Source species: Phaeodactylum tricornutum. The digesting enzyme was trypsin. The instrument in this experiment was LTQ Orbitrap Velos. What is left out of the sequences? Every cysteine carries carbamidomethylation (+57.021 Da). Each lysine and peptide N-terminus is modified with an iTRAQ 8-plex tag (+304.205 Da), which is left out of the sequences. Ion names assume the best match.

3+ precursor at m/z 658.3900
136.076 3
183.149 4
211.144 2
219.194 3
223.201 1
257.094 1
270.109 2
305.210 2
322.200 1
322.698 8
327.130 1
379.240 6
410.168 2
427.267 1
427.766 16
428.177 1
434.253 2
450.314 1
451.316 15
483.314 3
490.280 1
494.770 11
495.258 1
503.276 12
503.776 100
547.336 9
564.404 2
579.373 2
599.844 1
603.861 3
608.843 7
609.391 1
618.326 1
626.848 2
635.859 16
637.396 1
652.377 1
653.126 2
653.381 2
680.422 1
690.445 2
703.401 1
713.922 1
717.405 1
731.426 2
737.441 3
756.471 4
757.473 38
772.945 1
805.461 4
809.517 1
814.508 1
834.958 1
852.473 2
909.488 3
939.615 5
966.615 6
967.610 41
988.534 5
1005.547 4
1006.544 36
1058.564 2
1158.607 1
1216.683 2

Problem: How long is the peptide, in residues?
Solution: Length: 13 residues.

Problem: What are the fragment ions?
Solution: 451.316 -> y1+ +K; 579.373 -> y2+ +Q; 680.422 -> y3+ +T; 737.441 -> y4+ +G; 852.473 -> y5+ +D; 909.488 -> y6+ +G; 1006.544 -> y7+ +P; 503.776 -> y7++; 1216.683 -> y9+ +PI; 608.843 -> y9++; 434.253 -> b1+ +E; 547.336 -> b2+ +L; 757.473 -> b4+ +PL; 967.610 -> b6+ +PI; 988.534 -> y7-H2O+; 494.770 -> y7-H2O++; 495.258 -> y7-NH3++; 599.844 -> y9-H2O++; 939.615 -> a6+; 652.377 -> precursor-H2O+++; 183.149 -> int LP-CO; 211.144 -> int LP; 270.109 -> int PGD; 327.130 -> int PGDG; 428.177 -> int PGDGT; 305.210 -> intact tag

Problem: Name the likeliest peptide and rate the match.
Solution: ELPLPIPGDGTQK
Conf.: 99%

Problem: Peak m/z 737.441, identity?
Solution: The peak at m/z 737.441 belongs to y4+, i.e. the last 4 residues (GTQK), charge 1+.

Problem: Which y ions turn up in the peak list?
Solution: y1, y2, y3, y4, y5, y6, y7 and y9.